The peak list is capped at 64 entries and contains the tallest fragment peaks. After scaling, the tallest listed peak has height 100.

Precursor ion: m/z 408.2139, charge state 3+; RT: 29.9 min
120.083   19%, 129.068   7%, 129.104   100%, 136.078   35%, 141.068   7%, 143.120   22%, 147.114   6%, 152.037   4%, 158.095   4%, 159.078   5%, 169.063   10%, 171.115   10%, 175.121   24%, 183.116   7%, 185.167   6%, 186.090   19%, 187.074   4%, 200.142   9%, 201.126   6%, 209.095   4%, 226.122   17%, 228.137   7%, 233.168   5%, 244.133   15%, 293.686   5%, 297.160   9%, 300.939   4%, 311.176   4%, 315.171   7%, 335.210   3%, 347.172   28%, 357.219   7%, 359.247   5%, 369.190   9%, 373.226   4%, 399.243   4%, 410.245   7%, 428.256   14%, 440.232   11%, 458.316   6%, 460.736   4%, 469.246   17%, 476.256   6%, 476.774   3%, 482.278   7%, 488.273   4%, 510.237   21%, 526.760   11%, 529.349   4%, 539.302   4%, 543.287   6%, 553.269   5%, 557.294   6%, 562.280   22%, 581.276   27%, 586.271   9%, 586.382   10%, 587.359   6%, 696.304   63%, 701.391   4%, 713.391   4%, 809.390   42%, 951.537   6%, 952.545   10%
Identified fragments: 175.12 (y1), 347.17 (y3), 510.24 (y4), 581.28 (y5), 696.30 (y6), 809.39 (y7), 469.25 (y8^2+), 526.76 (y9^2+), 562.28 (y10^2+), 171.12 (b2), 713.39 (b7), 158.10 (y1-17), 460.74 (y8-17^2+), 553.27 (y10-18^2+), 143.12 (a2), 159.08 (int. AD-28), 187.07 (int. AD), 244.13 (int. DK), 315.17 (int. ADK), 357.22 (int. DKI), 428.26 (int. ADKI), 136.08 (immonium Y)
Candidate peptides:
#1 VADKIDAYGDR [very strong, 99%]
Error: +17.1 ppm
Cleavages seen: 9 of 10
Protein: Protein translocase subunit SecA (secA, A0AAW9JZ44)
Taxon: Carnobacterium maltaromaticum
Measured neutral mass: 1221.620 Da
Residues the ladder does not order: G9-D10

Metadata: Sample conditions: material: bacterial cells; medium: meat simulation medium; time: exponential growth phase. Digestion of the proteins employed trypsin. Instrument used: Q Exactive HF-X. Fragmentation used: HCD.